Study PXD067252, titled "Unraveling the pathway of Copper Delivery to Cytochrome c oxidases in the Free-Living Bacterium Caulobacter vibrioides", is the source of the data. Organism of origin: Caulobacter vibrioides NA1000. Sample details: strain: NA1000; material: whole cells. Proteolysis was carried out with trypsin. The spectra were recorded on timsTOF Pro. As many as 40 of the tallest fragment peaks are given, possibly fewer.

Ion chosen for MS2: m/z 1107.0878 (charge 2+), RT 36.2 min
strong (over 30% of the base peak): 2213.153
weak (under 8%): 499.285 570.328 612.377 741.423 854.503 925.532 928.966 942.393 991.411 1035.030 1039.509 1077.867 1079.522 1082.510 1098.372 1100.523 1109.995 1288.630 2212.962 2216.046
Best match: IEAGKLEIAPTAGDLVQTC[Carbamidomethyl]AR
Probability: 0.90
Modified residues: carbamidomethylation on C19
Elemental formula: C94H161N27O32S
Monoisotopic mass: 2212.1522 Da
Precursor error: +4.0 ppm
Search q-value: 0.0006
Protein match: histidine kinase (CCNA_03171, A0A0H3CCG2)
Position in protein: 526-546
Ion assignments: 1288.630 y12 | 499.285 b5 | 612.377 b6 | 741.423 b7 | 854.503 b8 | 925.532 b9 | 2213.153 precursor